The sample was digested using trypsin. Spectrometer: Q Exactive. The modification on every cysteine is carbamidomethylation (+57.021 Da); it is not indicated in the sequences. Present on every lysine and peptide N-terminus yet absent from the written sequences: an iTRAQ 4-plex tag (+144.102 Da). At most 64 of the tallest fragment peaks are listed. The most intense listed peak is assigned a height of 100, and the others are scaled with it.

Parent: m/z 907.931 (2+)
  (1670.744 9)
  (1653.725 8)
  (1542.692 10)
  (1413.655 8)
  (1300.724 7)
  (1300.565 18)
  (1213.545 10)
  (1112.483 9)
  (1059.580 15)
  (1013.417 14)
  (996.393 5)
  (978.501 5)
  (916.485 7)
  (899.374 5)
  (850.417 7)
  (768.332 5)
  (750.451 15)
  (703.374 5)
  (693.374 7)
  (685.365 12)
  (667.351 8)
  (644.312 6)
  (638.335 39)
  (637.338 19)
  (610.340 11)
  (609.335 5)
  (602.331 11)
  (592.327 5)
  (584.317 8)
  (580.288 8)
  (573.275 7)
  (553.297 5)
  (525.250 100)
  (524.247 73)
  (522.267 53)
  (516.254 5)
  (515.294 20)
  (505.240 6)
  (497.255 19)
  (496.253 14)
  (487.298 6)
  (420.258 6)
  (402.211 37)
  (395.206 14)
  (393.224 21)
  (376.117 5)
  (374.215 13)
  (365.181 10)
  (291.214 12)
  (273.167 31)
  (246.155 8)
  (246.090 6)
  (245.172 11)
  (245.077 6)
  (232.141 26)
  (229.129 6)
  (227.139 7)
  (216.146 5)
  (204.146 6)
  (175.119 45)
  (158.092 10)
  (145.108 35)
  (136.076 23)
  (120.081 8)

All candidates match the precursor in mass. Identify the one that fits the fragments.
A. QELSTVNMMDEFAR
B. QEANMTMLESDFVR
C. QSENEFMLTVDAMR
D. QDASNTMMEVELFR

Candidate A. Matched ions (b and y): 17 for A, 5 for B, 3 for C and 3 for D.

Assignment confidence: 99%
Ions assigned:
mz,ion
120.081,Imm-F
145.108,cleaved tag
158.092,y1-NH3
175.119,y1
229.129,y2-NH3
245.077,internal DE
245.172,a1
246.090,internal NM
246.155,y2
273.167,b1
374.215,a2
376.117,internal MDE
393.224,y3
402.211,b2
487.298,a3
505.240,y4-NH3
515.294,b3
522.267,y4
584.317,b4-H2O
602.331,b4
685.365,b5-H2O
703.374,b5
768.332,y6
899.374,y7
916.485,b7
996.393,y8-NH3
1013.417,y8
1112.483,y9
1300.565,y11
1413.655,y12
1542.692,y13